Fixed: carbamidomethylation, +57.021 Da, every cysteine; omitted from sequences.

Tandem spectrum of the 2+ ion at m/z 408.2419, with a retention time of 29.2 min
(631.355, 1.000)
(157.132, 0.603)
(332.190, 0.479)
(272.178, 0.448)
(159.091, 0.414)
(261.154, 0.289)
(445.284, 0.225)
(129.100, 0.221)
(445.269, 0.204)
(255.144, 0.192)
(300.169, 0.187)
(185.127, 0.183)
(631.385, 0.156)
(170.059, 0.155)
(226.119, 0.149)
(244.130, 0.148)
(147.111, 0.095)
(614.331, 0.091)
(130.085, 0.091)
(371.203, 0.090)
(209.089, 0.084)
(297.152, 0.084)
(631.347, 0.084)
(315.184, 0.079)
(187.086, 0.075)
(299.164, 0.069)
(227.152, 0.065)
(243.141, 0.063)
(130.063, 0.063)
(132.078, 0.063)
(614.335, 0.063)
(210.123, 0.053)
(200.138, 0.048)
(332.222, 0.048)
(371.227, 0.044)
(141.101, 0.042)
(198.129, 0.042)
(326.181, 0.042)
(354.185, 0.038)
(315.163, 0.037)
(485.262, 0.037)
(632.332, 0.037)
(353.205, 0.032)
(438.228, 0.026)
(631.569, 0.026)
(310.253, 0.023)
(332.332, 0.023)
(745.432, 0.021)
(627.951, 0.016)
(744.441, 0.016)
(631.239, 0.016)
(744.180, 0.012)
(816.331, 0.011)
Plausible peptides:
1. AIWIANK | 0.99
PTMs: none
Calculated monoisotopic mass: 814.4701 Da
Error: -1.1 ppm
Matched intensity: 58%
Species: Mus musculus
Observed mass: 814.469 Da
Assignments: {"y1": 147.111, "y2": 261.154, "y3": 332.190, "y4": 445.284, "y5": 631.355, "y6": 744.441, "b2": 185.127, "b3": 371.203, "y1-17": 130.085, "y2-18": 243.141, "y2-17": 244.130, "y3-17": 315.163, "y5-17": 614.331, "a2": 157.132, "internal-IW": 300.169, "immonium W": 159.091}

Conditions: The sample was obtained from Mus musculus. Protease for the digest: trypsin. For these measurements the instrument was TripleTOF 5600.